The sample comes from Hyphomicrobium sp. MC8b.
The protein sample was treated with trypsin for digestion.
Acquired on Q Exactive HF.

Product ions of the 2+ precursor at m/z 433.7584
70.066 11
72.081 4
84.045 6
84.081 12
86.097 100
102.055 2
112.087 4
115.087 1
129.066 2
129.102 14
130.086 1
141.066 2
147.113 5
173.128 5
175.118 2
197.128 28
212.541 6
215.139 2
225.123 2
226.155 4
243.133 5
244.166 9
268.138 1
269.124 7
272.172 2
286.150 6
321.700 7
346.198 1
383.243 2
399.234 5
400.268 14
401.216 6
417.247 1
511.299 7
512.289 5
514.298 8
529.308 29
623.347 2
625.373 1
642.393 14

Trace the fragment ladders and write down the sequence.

The precursor's neutral mass is 865.502 Da, given m/z 433.7584 and charge 2+.

y ladder (C-terminus first), start = water + proton (19.018):
y1 147.113: +128.095 = K
y2 244.166: +97.053 = P
y3 400.268: +156.102 = R
y4 529.308: +129.040 = E
y5 642.393: +113.085 = L/I
From the last y ion to the intact peptide (MH+): 224.12 = an unresolved gap

Start at 1.007 (a proton) and follow the b series from the N-terminus:
b? 225.123: +224.116 = an unresolved gap
b? 623.347: +398.224 = an unresolved gap
From the last b ion to the whole peptide (MH+, less water): 225.15 = a gap that may be K + P (this step gives no order)

Putting the steps together: <gap 224.116>LERPK. This is not a full sequence. Leu and Ile weigh the same, so both are written L.

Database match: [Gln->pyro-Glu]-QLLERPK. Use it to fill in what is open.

[Gln->pyro-Glu]-QL weighs 224.116, for the gap of 224.116.
The whole peptide comes to 865.502 Da, against 865.502 measured.

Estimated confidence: near certain
Explained peaks: 70.066 = P immonium | 84.045 = a1+ | 84.081 = K-NH3 immonium | 86.097 = L/I immonium | 102.055 = E immonium | 112.087 = R-NH3 immonium | 129.102 = y1-H2O+ | 130.086 = y1-NH3+ | 147.113 = y1+ | 197.128 = a2+ | 215.139 = int LE-CO | 225.123 = b2+ | 226.155 = y2-H2O+ | 243.133 = int LE | 244.166 = y2+ | 268.138 = int ER-H2O | 286.150 = int ER | 321.700 = y5++ | 383.243 = y3-NH3+ | 399.234 = int LER | 400.268 = y3+ | 511.299 = y4-H2O+ | 529.308 = y4+ | 623.347 = b5+ | 642.393 = y5+